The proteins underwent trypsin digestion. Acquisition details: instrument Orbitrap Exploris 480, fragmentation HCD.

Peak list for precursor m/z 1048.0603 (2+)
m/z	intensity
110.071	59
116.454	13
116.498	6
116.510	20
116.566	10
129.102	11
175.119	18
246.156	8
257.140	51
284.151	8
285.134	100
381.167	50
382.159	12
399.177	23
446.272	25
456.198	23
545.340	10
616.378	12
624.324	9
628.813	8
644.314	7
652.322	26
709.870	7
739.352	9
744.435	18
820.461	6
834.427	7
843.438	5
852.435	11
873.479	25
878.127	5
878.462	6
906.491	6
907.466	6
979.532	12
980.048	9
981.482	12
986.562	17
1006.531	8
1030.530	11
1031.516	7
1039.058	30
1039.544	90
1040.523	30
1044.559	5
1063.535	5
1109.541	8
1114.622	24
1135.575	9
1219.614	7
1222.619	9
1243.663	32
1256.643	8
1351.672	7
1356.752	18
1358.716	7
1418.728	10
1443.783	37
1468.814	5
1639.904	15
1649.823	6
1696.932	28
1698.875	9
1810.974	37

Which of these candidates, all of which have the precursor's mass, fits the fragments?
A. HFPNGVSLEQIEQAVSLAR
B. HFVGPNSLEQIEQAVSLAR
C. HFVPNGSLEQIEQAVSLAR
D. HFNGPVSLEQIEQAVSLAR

Candidate D: HFNGPVSLEQIEQAVSLAR. b and y ion matches: 23 for A, 23 for B, 23 for C and 27 for D.

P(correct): 90%
Peak labels:
m/z 110.071: imm. H
m/z 175.119: y1
m/z 246.156: y2
m/z 257.140: a2
m/z 285.134: b2
m/z 381.167: b3-H2O
m/z 399.177: b3
m/z 446.272: y4
m/z 456.198: b4
m/z 545.340: y5
m/z 616.378: y6
m/z 624.324: a6
m/z 652.322: b6
m/z 739.352: b7
m/z 744.435: y7
m/z 820.461: y15++
m/z 834.427: b8-H2O
m/z 852.435: b8
m/z 873.479: y8
m/z 981.482: b9
m/z 986.562: y9
m/z 1039.544: precursor-NH3++
m/z 1109.541: b10
m/z 1114.622: y10
m/z 1222.619: b11
m/z 1243.663: y11
m/z 1351.672: b12
m/z 1356.752: y12
m/z 1443.783: y13
m/z 1639.904: y15
m/z 1649.823: b15
m/z 1696.932: y16
m/z 1810.974: y17